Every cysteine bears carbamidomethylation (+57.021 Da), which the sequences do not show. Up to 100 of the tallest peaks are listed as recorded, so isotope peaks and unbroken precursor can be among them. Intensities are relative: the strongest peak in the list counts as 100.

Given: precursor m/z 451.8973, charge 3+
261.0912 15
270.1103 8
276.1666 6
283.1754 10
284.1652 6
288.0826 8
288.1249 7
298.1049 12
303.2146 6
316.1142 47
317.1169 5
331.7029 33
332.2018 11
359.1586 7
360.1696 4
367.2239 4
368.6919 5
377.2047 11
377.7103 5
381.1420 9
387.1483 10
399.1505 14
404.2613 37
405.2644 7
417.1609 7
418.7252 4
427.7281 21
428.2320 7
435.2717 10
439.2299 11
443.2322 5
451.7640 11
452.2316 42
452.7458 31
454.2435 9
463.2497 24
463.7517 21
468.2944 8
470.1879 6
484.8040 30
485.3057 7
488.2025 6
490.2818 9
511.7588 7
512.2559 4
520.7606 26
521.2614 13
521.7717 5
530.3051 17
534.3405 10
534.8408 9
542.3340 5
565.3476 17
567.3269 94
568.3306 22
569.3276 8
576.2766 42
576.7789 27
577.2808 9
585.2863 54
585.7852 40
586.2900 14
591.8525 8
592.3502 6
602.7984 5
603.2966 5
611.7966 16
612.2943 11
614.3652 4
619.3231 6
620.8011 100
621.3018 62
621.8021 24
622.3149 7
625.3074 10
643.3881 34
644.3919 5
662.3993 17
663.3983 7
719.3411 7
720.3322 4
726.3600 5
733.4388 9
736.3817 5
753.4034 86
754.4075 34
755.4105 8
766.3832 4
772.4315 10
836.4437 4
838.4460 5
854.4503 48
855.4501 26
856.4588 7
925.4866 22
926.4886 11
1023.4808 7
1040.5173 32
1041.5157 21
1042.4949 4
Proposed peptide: LAEDATWYTRK (99%)
Theoretical neutral mass: 1352.6725 Da; Mass error: -1.8 ppm; Bonds covered: 9 of 10; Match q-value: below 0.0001; Protein's organism: Myxococcus xanthus; Neutral mass: 1352.670 Da
Fragment assignments:
m/z 620.80: y10++
m/z 567.33: y4
m/z 753.40: y5
m/z 621.30: y10++ isotope
m/z 585.29: y9++
m/z 854.45: y6
m/z 316.11: int. AED
m/z 576.28: y9-H2O++
m/z 585.79: y9++ isotope
m/z 404.26: y3
m/z 754.41: y5 isotope
m/z 1040.52: y8
m/z 576.78: y9-H2O++ isotope
m/z 520.76: y8++
m/z 855.45: y6 isotope
m/z 463.25: y7++
m/z 621.80: y10++ 2nd isotope
m/z 925.49: y7
m/z 568.33: y4 isotope
m/z 1041.52: y8 isotope
m/z 427.73: y6++
m/z 463.75: y7++ isotope
m/z 611.80: y10-H2O++
m/z 586.29: y9++ 2nd isotope
m/z 521.26: y8++ isotope
m/z 298.10: int. AED-H2O
m/z 377.20: y5++
m/z 612.29: y10-H2O++ isotope
m/z 926.49: y7 isotope
m/z 387.15: int. AEDA
m/z 454.24: y7-H2O++
m/z 577.28: y9-H2O++ 2nd isotope
m/z 755.41: y5 2nd isotope
m/z 511.76: y8-H2O++
m/z 1023.48: y8-NH3
m/z 417.16: int. EDAT
m/z 405.26: y3 isotope
m/z 428.23: y6++ isotope
m/z 856.46: y6 2nd isotope
m/z 303.21: y2
m/z 284.17: y4++
m/z 317.12: int. AED isotope
m/z 736.38: y5-NH3
m/z 368.69: y5-NH3++
m/z 377.71: y5++ isotope
m/z 512.26: y8-H2O++ isotope
m/z 418.73: y6-H2O++
m/z 836.44: y6-H2O

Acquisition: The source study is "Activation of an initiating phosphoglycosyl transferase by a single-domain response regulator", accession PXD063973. organism=Myxococcus xanthus DK 1622. Sample details: strain: DK1622 background; material: cells. The sample was digested using trypsin. The fragmentation method was HCD, and the measurements were made on Orbitrap Exploris 480.